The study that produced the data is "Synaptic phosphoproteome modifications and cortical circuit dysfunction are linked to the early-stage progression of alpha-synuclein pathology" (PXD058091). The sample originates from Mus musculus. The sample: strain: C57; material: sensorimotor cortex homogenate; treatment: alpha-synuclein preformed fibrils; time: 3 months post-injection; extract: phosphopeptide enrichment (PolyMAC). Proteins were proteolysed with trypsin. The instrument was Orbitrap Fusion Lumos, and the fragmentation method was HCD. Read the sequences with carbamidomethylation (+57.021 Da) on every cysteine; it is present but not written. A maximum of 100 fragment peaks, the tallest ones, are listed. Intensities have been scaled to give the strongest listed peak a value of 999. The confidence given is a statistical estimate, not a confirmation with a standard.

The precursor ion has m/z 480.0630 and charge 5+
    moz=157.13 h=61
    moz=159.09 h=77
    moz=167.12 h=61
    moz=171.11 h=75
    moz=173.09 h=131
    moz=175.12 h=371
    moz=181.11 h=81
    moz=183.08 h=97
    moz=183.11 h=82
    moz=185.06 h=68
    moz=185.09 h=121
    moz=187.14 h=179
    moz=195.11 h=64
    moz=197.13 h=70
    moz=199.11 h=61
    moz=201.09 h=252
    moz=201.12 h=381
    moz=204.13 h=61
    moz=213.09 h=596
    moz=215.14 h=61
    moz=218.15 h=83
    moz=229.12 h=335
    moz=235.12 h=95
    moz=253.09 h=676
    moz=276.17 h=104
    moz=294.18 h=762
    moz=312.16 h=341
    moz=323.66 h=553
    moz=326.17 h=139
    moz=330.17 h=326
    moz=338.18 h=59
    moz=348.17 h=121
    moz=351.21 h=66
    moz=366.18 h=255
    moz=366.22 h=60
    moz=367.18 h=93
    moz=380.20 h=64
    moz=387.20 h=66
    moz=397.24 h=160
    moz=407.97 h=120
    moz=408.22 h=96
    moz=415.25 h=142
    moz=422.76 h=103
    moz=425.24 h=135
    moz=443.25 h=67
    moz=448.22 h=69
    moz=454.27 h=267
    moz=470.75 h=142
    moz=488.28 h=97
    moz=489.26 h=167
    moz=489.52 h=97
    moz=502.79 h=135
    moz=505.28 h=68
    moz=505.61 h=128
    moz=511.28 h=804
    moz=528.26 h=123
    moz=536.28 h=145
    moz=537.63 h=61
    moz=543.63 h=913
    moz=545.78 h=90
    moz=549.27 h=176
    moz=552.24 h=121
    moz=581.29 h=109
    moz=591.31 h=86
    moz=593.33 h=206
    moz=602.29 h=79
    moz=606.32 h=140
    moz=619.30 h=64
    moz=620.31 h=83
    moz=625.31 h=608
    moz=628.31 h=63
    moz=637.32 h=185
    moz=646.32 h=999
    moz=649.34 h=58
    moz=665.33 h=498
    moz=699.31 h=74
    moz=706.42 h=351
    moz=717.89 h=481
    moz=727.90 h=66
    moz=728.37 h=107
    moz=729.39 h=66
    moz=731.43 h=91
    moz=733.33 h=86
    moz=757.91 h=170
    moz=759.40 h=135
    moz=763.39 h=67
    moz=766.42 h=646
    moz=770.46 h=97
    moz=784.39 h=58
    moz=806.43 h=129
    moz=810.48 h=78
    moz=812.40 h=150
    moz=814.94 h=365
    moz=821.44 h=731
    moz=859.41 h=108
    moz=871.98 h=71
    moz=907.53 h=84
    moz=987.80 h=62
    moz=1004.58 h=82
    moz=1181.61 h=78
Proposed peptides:
1. LDTIPDIPPPRPPKPHPTHDR	99%
Mods: none; Formula: C108H170N32O30; Theoretical neutral mass: 2395.2761 Da; Precursor mass error: +1.1 ppm; Bonds covered: 11 of 20; Precursor neutral mass: 2395.279 Da
Explained peaks:
175.12 → y1
528.26 → y4
625.31 → y5
859.41 → y7
1181.61 → y10
591.31 → y10++
717.89 → y12++
766.42 → y13++
511.28 → y13+++
814.94 → y14++
543.63 → y14+++
229.12 → b2
330.17 → b3
443.25 → b4
757.91 → y13-NH3++
806.43 → y14-NH3++
312.16 → b3-H2O
425.24 → b4-H2O
637.32 → b6-H2O
201.12 → a2
415.25 → a4
326.17 → IPD internal
Probable co-eluting peptide: HDIIGEFK, charge 2, m/z 479.75; its peaks: b2 253.09, y2 294.18, b3 366.18, b5 536.28, y5 593.33, b6 665.33, y6 706.42, b7 812.40, y7 821.44